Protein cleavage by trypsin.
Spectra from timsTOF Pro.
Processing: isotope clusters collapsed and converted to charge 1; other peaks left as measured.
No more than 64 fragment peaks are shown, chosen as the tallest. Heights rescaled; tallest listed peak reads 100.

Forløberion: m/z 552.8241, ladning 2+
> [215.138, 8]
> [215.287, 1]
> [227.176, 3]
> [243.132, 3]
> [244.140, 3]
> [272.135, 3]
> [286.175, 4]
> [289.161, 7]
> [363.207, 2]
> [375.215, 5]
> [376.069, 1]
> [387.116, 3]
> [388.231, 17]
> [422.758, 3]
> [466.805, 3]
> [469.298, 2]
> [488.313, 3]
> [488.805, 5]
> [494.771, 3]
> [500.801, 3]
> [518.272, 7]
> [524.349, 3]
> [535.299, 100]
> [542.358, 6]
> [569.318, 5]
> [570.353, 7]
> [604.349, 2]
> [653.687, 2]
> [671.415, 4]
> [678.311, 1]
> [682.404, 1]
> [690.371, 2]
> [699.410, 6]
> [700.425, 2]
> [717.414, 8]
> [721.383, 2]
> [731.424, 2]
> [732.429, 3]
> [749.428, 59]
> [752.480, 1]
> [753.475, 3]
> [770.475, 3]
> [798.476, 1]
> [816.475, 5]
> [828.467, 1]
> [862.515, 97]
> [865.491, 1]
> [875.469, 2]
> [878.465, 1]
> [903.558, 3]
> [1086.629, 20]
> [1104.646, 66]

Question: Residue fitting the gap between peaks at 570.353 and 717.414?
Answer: With a residue mass of 147.068, phenylalanine (F) matches the gap of 147.061.

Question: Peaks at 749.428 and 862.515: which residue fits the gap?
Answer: Observed 113.087, residue mass 113.084, matched to leucine or isoleucine (L/I).

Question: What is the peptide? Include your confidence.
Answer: ELLK(+86.04)FVNR
P(correct): 90%

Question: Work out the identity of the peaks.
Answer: [(215.138, "a_2"), (227.176, "internal LL"), (243.132, "b_2"), (272.135, "y_2-NH3"), (289.161, "y_2"), (375.215, "y_5^2"), (388.231, "y_3"), (518.272, "y_4-NH3"), (535.299, "y_4"), (570.353, "b_4"), (699.410, "b_5-H2O"), (717.414, "b_5"), (749.428, "y_5"), (798.476, "b_6-H2O"), (816.475, "b_6"), (862.515, "y_6")]

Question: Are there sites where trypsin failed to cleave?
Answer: None present.

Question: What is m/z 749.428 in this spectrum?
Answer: Ion: y_5. m/z: 749.428. Corresponds to the last 5 residues (KFVNR), charge 1+.